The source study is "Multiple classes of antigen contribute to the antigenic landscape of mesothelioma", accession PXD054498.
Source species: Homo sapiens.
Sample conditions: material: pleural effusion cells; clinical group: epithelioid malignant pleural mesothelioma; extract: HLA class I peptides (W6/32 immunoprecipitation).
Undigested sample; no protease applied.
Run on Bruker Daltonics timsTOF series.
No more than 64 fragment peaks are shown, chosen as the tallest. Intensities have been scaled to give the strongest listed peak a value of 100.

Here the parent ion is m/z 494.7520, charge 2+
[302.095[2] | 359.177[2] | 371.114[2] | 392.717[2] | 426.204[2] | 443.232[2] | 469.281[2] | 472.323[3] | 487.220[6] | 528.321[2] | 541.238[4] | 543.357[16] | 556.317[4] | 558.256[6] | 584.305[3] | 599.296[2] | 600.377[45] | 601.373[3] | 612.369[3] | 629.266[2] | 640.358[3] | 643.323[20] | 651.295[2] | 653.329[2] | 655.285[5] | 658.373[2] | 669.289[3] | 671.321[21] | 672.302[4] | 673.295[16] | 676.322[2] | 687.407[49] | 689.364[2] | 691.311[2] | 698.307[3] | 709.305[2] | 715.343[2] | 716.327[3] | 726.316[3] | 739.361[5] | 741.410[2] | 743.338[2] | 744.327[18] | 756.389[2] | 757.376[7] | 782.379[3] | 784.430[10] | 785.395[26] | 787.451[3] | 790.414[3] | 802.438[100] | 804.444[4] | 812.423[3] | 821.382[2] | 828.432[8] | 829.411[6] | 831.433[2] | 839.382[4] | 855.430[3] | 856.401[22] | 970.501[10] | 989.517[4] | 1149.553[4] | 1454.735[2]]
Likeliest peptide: GEDSGARALL, 0.99
Molecular formula: C40H69N13O16
Calculated monoisotopic mass: 987.4985 Da
Mass error: -9.2 ppm
Cleavages seen: 7 of 9
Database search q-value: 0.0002
Protein: Forkhead box protein K1 (FOXK1, P85037)
Protein positions: 5-14
Species: Homo sapiens
Neutral mass: 987.489 Da
Peak identities:
[302.095[2] "b3" | 359.177[2] "?" | 371.114[2] "b4-H2O" | 392.717[2] "y8-H2O²⁺" | 426.204[2] "?" | 443.232[2] "?" | 469.281[2] "?" | 472.323[3] "y4" | 487.220[6] "?" | 528.321[2] "?" | 541.238[4] "?" | 543.357[16] "y5" | 556.317[4] "?" | 558.256[6] "?" | 584.305[3] "?" | 599.296[2] "?" | 600.377[45] "y6" | 601.373[3] "y6+i" | 612.369[3] "?" | 629.266[2] "?" | 640.358[3] "?" | 643.323[20] "?" | 651.295[2] "?" | 653.329[2] "?" | 655.285[5] "b7-H2O" | 658.373[2] "?" | 669.289[3] "?" | 671.321[21] "?" | 672.302[4] "?" | 673.295[16] "b7" | 676.322[2] "?" | 687.407[49] "y7" | 689.364[2] "?" | 691.311[2] "?" | 698.307[3] "?" | 709.305[2] "?" | 715.343[2] "?" | 716.327[3] "a8" | 726.316[3] "b8-H2O" | 739.361[5] "?" | 741.410[2] "?" | 743.338[2] "?" | 744.327[18] "b8" | 756.389[2] "?" | 757.376[7] "?" | 782.379[3] "?" | 784.430[10] "y8-H2O" | 785.395[26] "y8-NH3" | 787.451[3] "?" | 790.414[3] "?" | 802.438[100] "y8" | 804.444[4] "?" | 812.423[3] "?" | 821.382[2] "?" | 828.432[8] "?" | 829.411[6] "?" | 831.433[2] "?" | 839.382[4] "b9-H2O" | 855.430[3] "?" | 856.401[22] "?" | 970.501[10] "?" | 989.517[4] "?" | 1149.553[4] "?" | 1454.735[2] "?"]